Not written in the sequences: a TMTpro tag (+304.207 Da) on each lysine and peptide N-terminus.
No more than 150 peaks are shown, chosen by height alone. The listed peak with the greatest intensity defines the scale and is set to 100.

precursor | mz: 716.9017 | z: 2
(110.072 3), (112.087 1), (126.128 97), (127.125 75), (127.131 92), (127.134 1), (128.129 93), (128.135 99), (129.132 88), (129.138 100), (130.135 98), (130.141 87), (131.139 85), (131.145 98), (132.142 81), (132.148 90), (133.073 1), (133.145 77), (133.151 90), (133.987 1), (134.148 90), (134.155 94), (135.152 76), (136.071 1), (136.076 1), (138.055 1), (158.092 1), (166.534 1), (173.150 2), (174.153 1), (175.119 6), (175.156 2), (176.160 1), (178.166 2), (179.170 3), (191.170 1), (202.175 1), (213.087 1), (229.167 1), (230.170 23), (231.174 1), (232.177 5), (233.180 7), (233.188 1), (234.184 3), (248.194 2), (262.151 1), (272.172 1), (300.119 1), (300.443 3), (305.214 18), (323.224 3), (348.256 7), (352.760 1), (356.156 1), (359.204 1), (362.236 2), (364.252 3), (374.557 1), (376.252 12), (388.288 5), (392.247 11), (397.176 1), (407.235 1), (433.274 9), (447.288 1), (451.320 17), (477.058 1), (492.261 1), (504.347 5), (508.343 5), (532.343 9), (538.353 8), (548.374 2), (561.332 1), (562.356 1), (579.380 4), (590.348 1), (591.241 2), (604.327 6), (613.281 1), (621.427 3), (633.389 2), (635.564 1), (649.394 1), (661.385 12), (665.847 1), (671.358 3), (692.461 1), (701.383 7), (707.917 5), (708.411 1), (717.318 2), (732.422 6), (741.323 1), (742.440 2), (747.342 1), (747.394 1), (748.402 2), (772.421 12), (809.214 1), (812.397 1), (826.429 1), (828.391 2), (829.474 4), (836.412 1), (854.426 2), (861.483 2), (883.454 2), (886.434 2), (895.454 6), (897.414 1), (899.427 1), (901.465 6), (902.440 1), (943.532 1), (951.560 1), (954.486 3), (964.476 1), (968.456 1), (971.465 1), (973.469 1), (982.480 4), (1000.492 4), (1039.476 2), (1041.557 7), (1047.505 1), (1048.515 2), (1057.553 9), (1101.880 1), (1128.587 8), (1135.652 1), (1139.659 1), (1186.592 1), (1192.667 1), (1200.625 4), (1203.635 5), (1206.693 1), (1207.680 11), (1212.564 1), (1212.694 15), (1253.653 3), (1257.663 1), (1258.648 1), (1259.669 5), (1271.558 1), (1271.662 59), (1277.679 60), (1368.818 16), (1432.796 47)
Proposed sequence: AGVEAM[Dioxidation]SK (fairly confident)
Precursor error: -0.0 ppm
Explained intensity: 82%
Bond coverage: 7 of 7
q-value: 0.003
Protein: 2,4-dienoyl-CoA reductase [(3E)-enoyl-CoA-producing], mitochondrial (DECR1, Q16698)
Precursor neutral mass: 1431.789 Da
Order not fixed by the main ion series: none
Assignments: 451.320 y1, 538.353 y2, 701.383 y3, 772.421 y4, 901.465 y5, 1057.553 y7, 376.252 b1, 433.274 b2, 532.343 b3, 661.385 b4, 732.422 b5, 895.454 b6, 982.480 b7, 883.454 y5-H2O, 492.261 y6-NH3^2+, 964.476 b7-H2O, 348.256 a1, 504.347 a3, 633.389 a4, 954.486 a7, 1432.796 prec, 305.214 cleaved tag, 126.128 reporter ion, 127.125 reporter ion, 127.131 reporter ion, 127.134 reporter ion, 128.129 reporter ion, 128.135 reporter ion, 129.132 reporter ion, 129.138 reporter ion, 130.135 reporter ion, 130.141 reporter ion, 131.139 reporter ion, 131.145 reporter ion, 132.142 reporter ion, 132.148 reporter ion, 133.145 reporter ion, 133.151 reporter ion, 134.148 reporter ion, 134.155 reporter ion, 135.152 reporter ion

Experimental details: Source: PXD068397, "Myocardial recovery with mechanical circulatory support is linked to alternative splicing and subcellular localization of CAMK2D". The sample is from Homo sapiens. Proteolytic enzyme: trypsin. Spectra from Q Exactive HF-X. These are deconvoluted peaks, so an ion of higher charge, the precursor included, can appear at its 1+ m/z.